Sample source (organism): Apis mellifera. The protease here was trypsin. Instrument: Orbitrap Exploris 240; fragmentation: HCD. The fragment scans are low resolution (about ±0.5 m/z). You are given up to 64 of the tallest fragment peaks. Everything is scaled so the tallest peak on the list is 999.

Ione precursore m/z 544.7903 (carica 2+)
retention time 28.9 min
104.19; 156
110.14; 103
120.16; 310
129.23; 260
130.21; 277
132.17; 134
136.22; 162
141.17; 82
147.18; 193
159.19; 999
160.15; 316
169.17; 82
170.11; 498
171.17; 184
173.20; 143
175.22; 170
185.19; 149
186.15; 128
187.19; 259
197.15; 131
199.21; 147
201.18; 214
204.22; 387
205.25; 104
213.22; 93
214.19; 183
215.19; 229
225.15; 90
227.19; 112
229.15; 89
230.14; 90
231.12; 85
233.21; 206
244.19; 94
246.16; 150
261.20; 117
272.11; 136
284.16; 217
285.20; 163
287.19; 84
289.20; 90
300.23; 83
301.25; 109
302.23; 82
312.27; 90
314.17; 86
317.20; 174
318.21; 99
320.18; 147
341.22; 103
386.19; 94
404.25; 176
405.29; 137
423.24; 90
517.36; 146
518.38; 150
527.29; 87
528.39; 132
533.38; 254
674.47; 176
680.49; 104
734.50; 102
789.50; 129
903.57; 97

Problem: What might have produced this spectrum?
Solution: WNDGVLSIGK - confident

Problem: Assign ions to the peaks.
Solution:
147.18  y1
204.22  y2
284.16  b2-17
301.25  b2
317.20  y3
404.25  y4
517.36  y5